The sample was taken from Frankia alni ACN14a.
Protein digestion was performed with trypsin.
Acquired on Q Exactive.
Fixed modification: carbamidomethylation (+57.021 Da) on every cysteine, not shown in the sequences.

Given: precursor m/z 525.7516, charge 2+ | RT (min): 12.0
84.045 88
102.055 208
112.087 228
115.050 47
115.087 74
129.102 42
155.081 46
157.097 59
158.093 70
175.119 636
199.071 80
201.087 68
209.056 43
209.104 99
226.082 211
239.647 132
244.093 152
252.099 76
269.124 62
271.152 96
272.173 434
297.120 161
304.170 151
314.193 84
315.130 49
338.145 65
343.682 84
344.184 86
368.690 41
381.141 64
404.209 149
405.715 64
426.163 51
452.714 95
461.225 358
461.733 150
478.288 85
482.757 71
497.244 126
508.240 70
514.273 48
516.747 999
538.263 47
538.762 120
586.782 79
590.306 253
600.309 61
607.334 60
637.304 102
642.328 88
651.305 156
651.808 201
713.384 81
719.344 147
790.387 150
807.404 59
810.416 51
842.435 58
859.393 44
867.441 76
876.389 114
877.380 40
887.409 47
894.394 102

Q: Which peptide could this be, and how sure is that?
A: ENAEEFRR
Confidence in the match: 0.99
Other possibilities: none

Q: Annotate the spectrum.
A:
- 516.747: precursor-H2O++
- 175.119: y1
- 461.225: y7++
- 590.306: y4-NH3
- 112.087: immonium R-NH3
- 226.082: b2-H2O
- 102.055: a1
- 297.120: b3-H2O
- 244.093: b2
- 304.170: y4++
- 790.387: y6-NH3
- 404.209: y6++
- 719.344: y5-NH3
- 876.389: b7
- 452.714: y7-NH3++
- 84.045: immonium E-H2O
- 478.288: y3
- 314.193: y2-NH3
- 158.093: y1-NH3
- 201.087: internal AE
- 607.334: y4
- 807.404: y6
- 426.163: b4-H2O
- 315.130: b3
- 368.690: y5++
Further peaks fit a co-eluting peptide: SPGPAGAGGPGAR, charge 2, m/z 526.27; its peaks: y6 514.273, b7 538.263, y8 642.328, y10 810.416, y11 867.441